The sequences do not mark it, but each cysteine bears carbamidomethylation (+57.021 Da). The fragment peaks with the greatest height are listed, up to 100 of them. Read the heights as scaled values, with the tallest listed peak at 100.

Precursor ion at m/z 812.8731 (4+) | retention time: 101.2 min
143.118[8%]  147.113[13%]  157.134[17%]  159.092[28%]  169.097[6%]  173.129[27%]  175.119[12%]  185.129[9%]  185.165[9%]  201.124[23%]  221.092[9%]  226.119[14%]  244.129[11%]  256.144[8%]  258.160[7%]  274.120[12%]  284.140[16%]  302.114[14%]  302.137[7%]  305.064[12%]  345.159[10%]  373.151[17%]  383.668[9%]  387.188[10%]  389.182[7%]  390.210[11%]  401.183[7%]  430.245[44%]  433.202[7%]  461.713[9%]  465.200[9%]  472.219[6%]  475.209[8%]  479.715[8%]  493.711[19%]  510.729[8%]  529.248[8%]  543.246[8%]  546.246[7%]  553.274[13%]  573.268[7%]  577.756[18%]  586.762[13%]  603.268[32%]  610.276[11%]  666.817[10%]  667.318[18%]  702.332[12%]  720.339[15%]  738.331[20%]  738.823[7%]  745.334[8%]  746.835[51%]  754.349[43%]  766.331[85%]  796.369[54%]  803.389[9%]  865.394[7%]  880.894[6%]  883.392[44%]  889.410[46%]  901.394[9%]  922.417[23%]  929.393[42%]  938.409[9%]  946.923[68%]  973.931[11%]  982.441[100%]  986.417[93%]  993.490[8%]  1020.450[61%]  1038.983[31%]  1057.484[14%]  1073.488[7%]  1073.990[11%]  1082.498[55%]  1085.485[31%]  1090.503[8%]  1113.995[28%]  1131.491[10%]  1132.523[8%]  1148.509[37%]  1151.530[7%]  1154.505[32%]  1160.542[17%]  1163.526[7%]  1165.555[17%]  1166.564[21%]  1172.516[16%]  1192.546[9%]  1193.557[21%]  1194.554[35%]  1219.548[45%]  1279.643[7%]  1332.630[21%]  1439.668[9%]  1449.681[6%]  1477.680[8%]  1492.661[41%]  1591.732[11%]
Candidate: RNGM[Oxidation]AGYYGVSLADWVCLAQHESNYNTR
Certainty: 99%
Mods: oxidation on M4; Precursor error: +2.1 ppm; Explained intensity: 80%; Source protein: Lysozyme C-2 (Lyz2, P08905); Location: 32-59; Precursor neutral mass: 3247.463 Da; Order not fixed by the main ion series: R1-N2, G3-M4, N26-T27
Assigned peaks:
ion	m/z
int LA-28	157.134
Imm-W	159.092
int SL-28	173.129
y1	175.119
int LA	185.129
int SL	201.124
int GY	221.092
int GVS-18	226.119
int GVS	244.129
int CL	274.120
int DW	302.114
b6^2+	302.137
int CLA	345.159
int ADW	373.151
b7^2+	383.668
int SLAD	387.188
y3	390.210
int DWV	401.183
b8^2+	465.200
int ADWV	472.219
b4	475.209
b9^2+	493.711
y8^2+	510.729
b10^2+	543.246
b5	546.246
y4	553.274
b11-18^2+	577.756
b11^2+	586.762
b6	603.268
y10^2+	610.276
y11^2+	666.817
y5	667.318
b7-64	702.332
a7	738.331
y26^4+	745.334
y12^2+	746.835
y6	754.349
b7	766.331
y13^2+	796.369
b8-64	865.394
y14-17^2+	880.894
y7	883.392
y14^2+	889.410
a8	901.394
b9-64	922.417
b8	929.393
y15-17^2+	938.409
y15^2+	946.923
y16-17^2+	973.931
y16^2+	982.441
b9	986.417
y8	1020.450
y17^2+	1038.983
a10	1057.484
y18-18^2+	1073.488
y18-17^2+	1073.990
y18^2+	1082.498
b10	1085.485
y9-17	1131.491
y9	1148.509
y20-18^2+	1151.530
b11-18	1154.505
y20^2+	1160.542
b11	1172.516
y10	1219.548
y11	1332.630
y12	1492.661
y13	1591.732

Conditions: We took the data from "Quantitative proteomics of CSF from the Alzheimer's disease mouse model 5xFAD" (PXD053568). The sample comes from Mus musculus. The sample: material: cerebrospinal fluid. Proteins were digested with trypsin. Precursors were fragmented using HCD; instrument: Q Exactive HF.